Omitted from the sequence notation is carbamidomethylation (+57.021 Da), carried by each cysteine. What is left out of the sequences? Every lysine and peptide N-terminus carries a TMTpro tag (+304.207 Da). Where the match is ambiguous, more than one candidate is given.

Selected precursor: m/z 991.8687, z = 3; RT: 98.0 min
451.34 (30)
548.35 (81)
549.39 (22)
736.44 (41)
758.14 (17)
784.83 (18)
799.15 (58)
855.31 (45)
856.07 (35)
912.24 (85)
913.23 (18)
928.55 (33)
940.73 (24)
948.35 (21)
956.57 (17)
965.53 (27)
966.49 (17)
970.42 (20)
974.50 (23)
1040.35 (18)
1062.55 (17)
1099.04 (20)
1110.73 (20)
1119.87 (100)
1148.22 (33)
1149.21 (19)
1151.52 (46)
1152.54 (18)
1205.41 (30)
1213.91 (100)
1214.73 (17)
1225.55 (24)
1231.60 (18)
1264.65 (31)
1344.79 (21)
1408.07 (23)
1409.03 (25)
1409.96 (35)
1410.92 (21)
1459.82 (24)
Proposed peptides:
* DELLTNQLIDHLLGENDGMPK (prob. 99%)
Mods: only the fixed ones; Molecular formula: C117[13C]14H215N29[15N]4O42S; Calculated monoisotopic mass: 2972.5774 Da; Precursor mass error: +2.3 ppm; Explained intensity: 69%; Bond coverage: 14 of 20; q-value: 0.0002; Species: Homo sapiens; Neutral mass: 2972.584 Da
Ion assignments: 451.34 = y1, 548.35 = y2, 736.44 = y4, 758.14 = y11^2, 799.15 = b11^2, 855.31 = b12^2, 912.24 = b13^2, 928.55 = y14^2, 940.73 = b14^2, 965.53 = y6, 966.49 = y6 isotope, 1062.55 = b16^2, 1110.73 = b17-H2O^2, 1119.87 = b17^2, 1148.22 = b18^2, 1151.52 = y8, 1152.54 = y8 isotope, 1213.91 = b19^2, 1231.60 = b8, 1264.65 = y9, 1344.79 = b9, 1459.82 = b10

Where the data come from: Sample species: Homo sapiens. Recorded for this sample: material: retina (macular punch inferior to fovea); mixed in multiplex: post-mortem interval 12 h and 18 h, 7 donors; fraction: high pH fraction 29% acetonitrile. Digestion enzyme: trypsin. Peptides were fragmented with CID and the spectra were recorded on Orbitrap Eclipse. Expect fragment mass errors of up to 0.5 m/z.